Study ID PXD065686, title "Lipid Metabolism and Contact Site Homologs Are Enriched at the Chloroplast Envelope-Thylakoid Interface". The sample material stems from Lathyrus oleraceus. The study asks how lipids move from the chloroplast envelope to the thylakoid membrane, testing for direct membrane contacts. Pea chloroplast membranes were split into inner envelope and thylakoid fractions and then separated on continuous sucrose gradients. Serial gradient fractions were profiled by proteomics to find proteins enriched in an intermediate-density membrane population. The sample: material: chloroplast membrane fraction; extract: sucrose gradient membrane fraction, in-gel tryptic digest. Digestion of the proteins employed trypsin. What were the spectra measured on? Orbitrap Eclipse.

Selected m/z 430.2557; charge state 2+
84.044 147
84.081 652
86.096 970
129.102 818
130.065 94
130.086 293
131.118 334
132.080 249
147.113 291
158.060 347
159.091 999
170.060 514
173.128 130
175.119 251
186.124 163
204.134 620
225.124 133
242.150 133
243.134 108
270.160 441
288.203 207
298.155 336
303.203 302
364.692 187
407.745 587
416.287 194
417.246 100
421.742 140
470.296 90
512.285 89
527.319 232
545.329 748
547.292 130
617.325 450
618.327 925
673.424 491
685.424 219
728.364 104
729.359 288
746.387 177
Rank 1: WKELVGK [99%]
Formula: C41H66N10O10
Precursor error: +0.6 ppm
Intensity explained: 56%
Bond coverage: 6 of 6
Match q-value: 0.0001
Neutral mass: 858.497 Da
Matched peaks:
* 159.091 = W immonium
* 86.096 = L/I immonium
* 129.102 = y1-H2O
* 545.329 = y5
* 84.081 = K-NH3 immonium
* 204.134 = y2
* 673.424 = y6
* 298.155 = b2-NH3
* 303.203 = y3
* 130.086 = y1-NH3
* 147.113 = y1
* 527.319 = y5-H2O
* 416.287 = y4
* 186.124 = y2-H2O
* 84.044 = E-H2O immonium
* 421.742 = prec-NH3^2+
* 225.124 = internal-EL-H2O
* 243.134 = internal-EL
* 470.296 = internal-KELV